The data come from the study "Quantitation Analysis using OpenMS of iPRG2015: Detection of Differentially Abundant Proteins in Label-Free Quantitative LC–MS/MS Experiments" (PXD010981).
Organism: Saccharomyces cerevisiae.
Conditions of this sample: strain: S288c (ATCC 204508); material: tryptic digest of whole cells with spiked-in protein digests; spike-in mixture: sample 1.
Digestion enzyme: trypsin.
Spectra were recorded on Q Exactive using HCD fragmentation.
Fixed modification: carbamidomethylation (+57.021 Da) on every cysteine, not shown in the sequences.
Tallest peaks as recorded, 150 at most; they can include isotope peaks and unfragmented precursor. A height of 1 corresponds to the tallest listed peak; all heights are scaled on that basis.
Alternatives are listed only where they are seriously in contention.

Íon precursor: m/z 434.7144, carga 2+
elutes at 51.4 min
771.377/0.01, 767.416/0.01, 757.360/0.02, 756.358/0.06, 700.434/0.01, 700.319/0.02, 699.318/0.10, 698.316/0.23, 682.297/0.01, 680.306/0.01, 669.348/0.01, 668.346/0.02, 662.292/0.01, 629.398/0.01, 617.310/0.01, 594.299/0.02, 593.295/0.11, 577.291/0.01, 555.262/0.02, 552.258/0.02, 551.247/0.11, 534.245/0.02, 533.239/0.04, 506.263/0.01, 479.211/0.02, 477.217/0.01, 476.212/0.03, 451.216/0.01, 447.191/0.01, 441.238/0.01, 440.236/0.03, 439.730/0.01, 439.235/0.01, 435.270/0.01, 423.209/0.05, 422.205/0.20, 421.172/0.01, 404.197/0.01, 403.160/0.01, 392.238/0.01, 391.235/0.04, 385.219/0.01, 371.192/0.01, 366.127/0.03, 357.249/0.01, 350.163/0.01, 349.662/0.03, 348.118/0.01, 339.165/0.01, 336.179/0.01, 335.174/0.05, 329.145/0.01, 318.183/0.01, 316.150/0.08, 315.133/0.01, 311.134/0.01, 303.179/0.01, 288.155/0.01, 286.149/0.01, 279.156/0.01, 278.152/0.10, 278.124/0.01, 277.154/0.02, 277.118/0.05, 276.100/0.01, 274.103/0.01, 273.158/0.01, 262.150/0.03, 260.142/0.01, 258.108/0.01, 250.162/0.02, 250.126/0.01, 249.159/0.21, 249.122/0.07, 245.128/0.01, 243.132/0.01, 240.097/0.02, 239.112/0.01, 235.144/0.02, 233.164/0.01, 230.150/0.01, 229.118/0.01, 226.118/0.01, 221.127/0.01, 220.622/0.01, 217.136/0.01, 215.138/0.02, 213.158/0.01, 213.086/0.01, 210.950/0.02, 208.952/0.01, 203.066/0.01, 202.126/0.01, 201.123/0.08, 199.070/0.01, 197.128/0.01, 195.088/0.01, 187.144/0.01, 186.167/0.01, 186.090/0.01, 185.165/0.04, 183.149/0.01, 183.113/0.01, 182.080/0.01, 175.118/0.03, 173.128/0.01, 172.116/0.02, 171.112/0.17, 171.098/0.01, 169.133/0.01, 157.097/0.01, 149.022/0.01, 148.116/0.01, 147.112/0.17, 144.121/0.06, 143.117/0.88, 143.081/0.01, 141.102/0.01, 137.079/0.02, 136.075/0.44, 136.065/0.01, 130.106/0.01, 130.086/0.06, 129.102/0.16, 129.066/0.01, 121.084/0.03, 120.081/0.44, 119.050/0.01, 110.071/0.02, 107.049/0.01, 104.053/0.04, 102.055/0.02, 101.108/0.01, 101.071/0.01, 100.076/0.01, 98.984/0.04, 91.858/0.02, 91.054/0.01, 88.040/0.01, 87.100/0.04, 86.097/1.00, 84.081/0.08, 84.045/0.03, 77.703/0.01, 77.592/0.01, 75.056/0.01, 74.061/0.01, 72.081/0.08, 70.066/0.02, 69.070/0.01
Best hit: GLFESGMK 99%
Modifications: none
Molecular formula: C38H61N9O12S
Monoisotopic mass: 867.4160 Da
Matched intensity: 67%
Bonds covered: 6 of 7
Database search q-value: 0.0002
Organism: Saccharomyces cerevisiae
Precursor neutral mass: 867.414 Da
Residues the ladder does not order: G1-L2
Annotation: 147.112 y1, 278.152 y2, 335.174 y3, 422.205 y4, 551.247 y5, 698.316 y6, 349.662 y6++, 171.112 b2, 318.183 b3, 129.102 y1-H2O, 130.086 y1-NH3, 260.142 y2-H2O, 404.197 y4-H2O, 533.239 y5-H2O, 680.306 y6-H2O, 143.117 a2, 249.122 int FE-CO, 274.103 int ESG, 276.100 int SGM, 277.118 int FE, 421.172 int FESG, 84.045 imm. E-H2O, 84.081 imm. K-NH3, 86.097 imm. L/I, 101.108 imm. K, 102.055 imm. E, 104.053 imm. M, 120.081 imm. F, 87.100 imm. L/I iso1, 121.084 imm. F iso1, 130.106 y1-H2O iso1, 144.121 a2 iso1, 148.116 y1 iso1, 172.116 b2 iso1, 250.126 int FE-CO iso1, 278.124 int FE iso1, 279.156 y2 iso1, 336.179 y3 iso1, 350.163 y6++ iso1, 423.209 y4 iso1, 534.245 y5-H2O iso1, 699.318 y6 iso1, 700.319 y6 iso2